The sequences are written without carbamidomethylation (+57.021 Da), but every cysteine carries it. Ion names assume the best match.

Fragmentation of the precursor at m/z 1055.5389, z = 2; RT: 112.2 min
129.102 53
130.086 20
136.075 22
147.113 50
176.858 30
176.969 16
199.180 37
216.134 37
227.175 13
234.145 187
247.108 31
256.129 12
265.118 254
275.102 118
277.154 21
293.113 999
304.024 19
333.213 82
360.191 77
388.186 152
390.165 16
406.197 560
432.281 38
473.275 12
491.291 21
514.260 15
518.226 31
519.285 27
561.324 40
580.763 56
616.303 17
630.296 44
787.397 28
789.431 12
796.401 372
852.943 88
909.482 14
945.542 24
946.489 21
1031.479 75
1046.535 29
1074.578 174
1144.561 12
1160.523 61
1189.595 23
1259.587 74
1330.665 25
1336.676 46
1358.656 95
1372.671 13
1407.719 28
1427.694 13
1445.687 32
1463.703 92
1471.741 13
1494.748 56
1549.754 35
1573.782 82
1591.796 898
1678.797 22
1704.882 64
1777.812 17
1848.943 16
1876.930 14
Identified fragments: 147.11 = y1 +K, 234.15 = y2 +S, 333.21 = y3 +V, 432.28 = y4 +V, 561.32 = y5 +E, 789.43 = y7 +LD, 945.54 = y8 +R, 1074.58 = y9 +E, 1189.60 = y10 +D, 1336.68 = y11 +F, 1407.72 = y12 +A, 1494.75 = y13 +S, 1591.80 = y14 +P, 796.40 = y14 2+, 1704.88 = y15 +I, 852.94 = y15 2+, 909.48 = y16 2+ +I, 293.11 = b2 +EY, 406.20 = b3 +I, 519.29 = b4 +I, 1549.75 = b13, 1678.80 = b14 +E, 1876.93 = b16 +VV, 129.10 = y1-H2O, 130.09 = y1-NH3, 216.13 = y2-H2O, 1573.78 = y14-H2O, 787.40 = y14-H2O 2+, 275.10 = b2-H2O, 388.19 = b3-H2O, 265.12 = a2, 1848.94 = a16, 1046.54 = precursor-H2O 2+, 199.18 = int II-CO, 227.18 = int II, 256.13 = int PSA, 277.15 = int YI, 514.26 = int DERL, 518.23 = int PSAFD, 136.08 = immonium Y
Hits:
  EYIIPSAFDERLDEVVSK	0.99
Mass error: +0.1 ppm | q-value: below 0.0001 | Precursor neutral mass: 2109.063 Da

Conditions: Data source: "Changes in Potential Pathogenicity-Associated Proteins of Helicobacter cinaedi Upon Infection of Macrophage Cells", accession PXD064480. Derived from Helicobacter cinaedi CCUG 18818 = ATCC BAA-847. Conditions of this sample: strain: ATCC BAA-847. Protease for the digest: trypsin. The instrument used was Q Exactive HF.